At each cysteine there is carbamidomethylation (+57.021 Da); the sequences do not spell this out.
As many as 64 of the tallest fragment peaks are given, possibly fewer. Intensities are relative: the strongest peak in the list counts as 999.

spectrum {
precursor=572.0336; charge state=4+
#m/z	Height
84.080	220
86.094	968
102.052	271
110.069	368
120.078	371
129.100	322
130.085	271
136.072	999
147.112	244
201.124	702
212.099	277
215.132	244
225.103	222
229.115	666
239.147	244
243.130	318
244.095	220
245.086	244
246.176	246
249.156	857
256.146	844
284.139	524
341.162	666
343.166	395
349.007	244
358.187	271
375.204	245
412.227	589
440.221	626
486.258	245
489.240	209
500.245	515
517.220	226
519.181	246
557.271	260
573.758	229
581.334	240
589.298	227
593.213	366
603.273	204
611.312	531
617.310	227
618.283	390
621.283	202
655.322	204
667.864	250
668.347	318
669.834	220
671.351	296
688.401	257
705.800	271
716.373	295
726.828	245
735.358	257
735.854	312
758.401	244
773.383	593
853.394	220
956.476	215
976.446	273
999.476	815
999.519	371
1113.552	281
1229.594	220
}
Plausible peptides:
#1 LYPWGVVEVENPEHNDFLK, probable
Mods: none
Formula: C107H153N25O31
Calculated monoisotopic mass: 2284.1164 Da
Mass error: -4.9 ppm
Share of listed intensity explained: 32%
Bond coverage: 8 of 18
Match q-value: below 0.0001
Protein match: Septin-2 (SEPTIN2, Q15019)
Organism: Homo sapiens
Neutral mass: 2284.105 Da
Marked peaks:
147.112  y1
773.383  y6
999.476  y8
500.245  y8^2+
1113.552  y9
557.271  y9^2+
735.854  y12^2+
956.476  y16^2+
617.310  b5
716.373  b6
130.085  y1-NH3
726.828  y12-H2O^2+
249.156  a2
341.162  int(PWG)
84.080  K-NH3 immonium
86.094  L/I immonium
110.069  H immonium

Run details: The sample was obtained from Homo sapiens. Peptides were produced with trypsin as the protease. Data were collected on TripleTOF 5600.